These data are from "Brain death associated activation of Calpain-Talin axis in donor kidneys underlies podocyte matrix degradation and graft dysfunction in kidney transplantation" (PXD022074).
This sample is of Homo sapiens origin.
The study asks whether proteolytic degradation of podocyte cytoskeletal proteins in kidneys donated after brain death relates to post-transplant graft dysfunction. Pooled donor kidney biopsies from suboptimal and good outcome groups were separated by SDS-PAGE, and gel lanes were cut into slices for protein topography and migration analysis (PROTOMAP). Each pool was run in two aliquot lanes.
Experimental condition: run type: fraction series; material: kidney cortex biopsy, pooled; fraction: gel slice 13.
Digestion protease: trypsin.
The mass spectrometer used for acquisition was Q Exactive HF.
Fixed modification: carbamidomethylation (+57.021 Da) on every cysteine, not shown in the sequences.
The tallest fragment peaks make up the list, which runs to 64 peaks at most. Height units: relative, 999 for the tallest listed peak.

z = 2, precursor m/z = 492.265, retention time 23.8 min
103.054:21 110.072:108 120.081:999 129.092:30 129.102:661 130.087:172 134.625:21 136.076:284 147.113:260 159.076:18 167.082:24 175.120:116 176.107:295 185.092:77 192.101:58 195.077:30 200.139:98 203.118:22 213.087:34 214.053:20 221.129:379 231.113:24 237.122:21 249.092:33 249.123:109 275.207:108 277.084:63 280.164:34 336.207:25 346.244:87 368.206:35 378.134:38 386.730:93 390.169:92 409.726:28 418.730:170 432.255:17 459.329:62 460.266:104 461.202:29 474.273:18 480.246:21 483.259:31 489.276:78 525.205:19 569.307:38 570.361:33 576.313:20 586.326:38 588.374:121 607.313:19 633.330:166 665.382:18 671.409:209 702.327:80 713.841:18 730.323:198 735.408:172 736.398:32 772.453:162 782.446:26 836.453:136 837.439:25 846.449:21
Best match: FTM(ox)ELAKK
ID confidence: 99%
Runners-up: none
Modifications: oxidation on M3 | Theoretical neutral mass: 982.5158 Da | Matched intensity: 69% | Backbone bonds with an ion: 7 of 7 | Measured neutral mass: 982.515 Da | Order not fixed by the main ion series: none
Fragment matches: imm(F) at 120.081, y1-H2O at 129.102, y1-NH3 at 130.087, y1 at 147.113, int. AK at 200.139, a2 at 221.129, b2-H2O at 231.113, int. TM(ox) at 249.092, b2 at 249.123, y2 at 275.207, int. M(ox)E at 277.084, y6-CH4SO(2+) at 336.207, y3 at 346.244, y6(2+) at 368.206, int. TM(ox)E at 378.134, y7-CH4SO(2+) at 386.730, int. M(ox)EL at 390.169, y7-H2O(2+) at 409.726, y7(2+) at 418.730, y4 at 459.329, precursor-CH4SO(2+) at 460.266, b4-CH4SO at 461.202, precursor-H2O(2+) at 483.259, b4 at 525.205, y5-H2O at 570.361, y5 at 588.374, y6-CH4SO at 671.409, y6 at 735.408, y7-CH4SO at 772.453, y7 at 836.453